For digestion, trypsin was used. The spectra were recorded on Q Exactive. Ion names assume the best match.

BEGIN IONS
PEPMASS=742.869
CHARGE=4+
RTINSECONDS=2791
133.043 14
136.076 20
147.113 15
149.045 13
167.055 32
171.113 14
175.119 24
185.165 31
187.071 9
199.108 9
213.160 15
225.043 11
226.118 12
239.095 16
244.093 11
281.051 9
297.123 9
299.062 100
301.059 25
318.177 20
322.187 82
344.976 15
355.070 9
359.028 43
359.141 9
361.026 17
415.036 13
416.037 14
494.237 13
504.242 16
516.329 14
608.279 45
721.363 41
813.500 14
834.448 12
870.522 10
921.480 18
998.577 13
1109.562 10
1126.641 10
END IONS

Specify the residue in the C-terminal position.
R = arginine.

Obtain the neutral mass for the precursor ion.
2967.447 Da, calculated as (m/z − 1.00728) × 4.

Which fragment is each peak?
[(175.119, "y1"), (322.187, "y2"), (494.237, "y4"), (608.279, "y5"), (721.363, "y6"), (834.448, "y7"), (921.480, "y8"), (1109.562, "y10"), (213.160, "b2"), (516.329, "b4"), (813.500, "b7"), (870.522, "b8"), (998.577, "b9"), (1126.641, "b10"), (185.165, "a2"), (171.113, "int. PT-28"), (199.108, "int. PT"), (359.141, "int. C(+57.02)PT"), (133.043, "Imm-C(cam)")]

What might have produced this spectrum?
{"VLFRPTVGQQQSC(+57.02)PTC(+57.02)STSLLNGDFR": 0.99}

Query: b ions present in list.
b2, b4, b7, b8, b9 and b10.

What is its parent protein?
Inter-alpha-trypsin inhibitor heavy chain H1 (ITIH1, A0A9L0S1S1), residues 231 to 256.